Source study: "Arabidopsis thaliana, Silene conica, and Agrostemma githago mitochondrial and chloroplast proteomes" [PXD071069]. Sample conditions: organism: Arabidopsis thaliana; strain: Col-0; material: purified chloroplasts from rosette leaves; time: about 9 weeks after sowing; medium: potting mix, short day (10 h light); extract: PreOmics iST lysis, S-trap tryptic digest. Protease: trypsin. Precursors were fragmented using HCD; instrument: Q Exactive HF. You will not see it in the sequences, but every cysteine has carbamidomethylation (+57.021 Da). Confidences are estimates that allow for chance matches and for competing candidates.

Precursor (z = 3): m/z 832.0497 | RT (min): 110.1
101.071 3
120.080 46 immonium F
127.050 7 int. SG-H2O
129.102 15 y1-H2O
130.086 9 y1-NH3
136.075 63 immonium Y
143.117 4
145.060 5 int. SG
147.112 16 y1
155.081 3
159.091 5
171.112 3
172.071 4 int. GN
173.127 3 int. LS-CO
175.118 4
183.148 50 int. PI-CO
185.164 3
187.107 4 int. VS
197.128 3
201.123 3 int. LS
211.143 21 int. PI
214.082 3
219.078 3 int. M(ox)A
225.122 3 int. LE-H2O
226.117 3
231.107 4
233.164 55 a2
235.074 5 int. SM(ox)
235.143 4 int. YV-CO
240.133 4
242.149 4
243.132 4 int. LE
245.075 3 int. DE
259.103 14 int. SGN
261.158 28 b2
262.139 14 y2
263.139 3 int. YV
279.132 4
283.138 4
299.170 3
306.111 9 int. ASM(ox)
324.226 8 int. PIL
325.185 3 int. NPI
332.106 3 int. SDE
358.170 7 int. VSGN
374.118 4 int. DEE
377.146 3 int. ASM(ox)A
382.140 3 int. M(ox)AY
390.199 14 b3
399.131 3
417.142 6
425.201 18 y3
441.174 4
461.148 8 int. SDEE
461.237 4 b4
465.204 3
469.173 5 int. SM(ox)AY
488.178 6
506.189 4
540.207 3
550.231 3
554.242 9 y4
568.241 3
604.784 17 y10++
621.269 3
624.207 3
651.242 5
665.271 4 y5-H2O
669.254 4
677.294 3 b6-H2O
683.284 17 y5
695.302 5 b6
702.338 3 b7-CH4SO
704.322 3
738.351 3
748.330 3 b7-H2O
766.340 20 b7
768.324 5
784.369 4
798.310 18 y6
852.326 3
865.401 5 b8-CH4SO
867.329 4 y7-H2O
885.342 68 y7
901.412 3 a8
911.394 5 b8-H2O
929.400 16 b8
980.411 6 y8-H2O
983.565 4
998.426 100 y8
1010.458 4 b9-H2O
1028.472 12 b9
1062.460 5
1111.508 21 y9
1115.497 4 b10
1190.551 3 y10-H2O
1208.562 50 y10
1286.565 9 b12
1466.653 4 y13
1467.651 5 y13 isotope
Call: FLEASM(ox)AYVSGNPILSDEEYDK
ID confidence: 99%
Modified residues: oxidation on M6 | Molecular formula: C110H164N24O40S | Theoretical neutral mass: 2493.1257 Da | Error: +0.6 ppm | Intensity explained: 87% | Bonds covered: 18 of 21 | Neutral mass: 2493.127 Da